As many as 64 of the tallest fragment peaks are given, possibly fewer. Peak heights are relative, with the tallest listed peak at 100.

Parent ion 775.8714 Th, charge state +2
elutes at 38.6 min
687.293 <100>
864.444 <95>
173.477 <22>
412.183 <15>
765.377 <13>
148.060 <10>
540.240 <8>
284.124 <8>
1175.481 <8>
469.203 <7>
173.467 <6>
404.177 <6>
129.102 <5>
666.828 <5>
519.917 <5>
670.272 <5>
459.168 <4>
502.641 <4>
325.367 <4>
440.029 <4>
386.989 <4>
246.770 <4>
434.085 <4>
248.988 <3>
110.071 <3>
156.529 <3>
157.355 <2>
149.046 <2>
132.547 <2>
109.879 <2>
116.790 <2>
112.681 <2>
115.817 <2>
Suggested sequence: KYDGSTIVPGEQGAE
Certainty: strong
Alternatives: none close
Mass error: +1.4 ppm | Share of listed intensity explained: 74% | Backbone bonds with an ion: 5 of 14 | Taxon: Homo sapiens | Precursor neutral mass: 1549.728 Da | Order not fixed by the main ion series: K1-I7, P9-E11, Q12-G13
Labelled peaks:
148.060,y1
404.177,y4
687.293,y7
765.377,b7
864.444,b8
666.828,b13(2+)
670.272,y7-NH3
284.124,internal-PGE
412.183,internal-PGEQ
469.203,internal-PGEQG
540.240,internal-PGEQGA

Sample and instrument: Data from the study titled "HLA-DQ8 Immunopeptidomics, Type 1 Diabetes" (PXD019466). Sample: Homo sapiens. Conditions of this sample: material: B lymphoblastoid cells (EBV-transformed), HLA-DQ8 immunopurified peptides; extract: anti-HLA-DQ immunoaffinity, acid elution. Undigested sample; no protease applied. Instrument used: Orbitrap Fusion.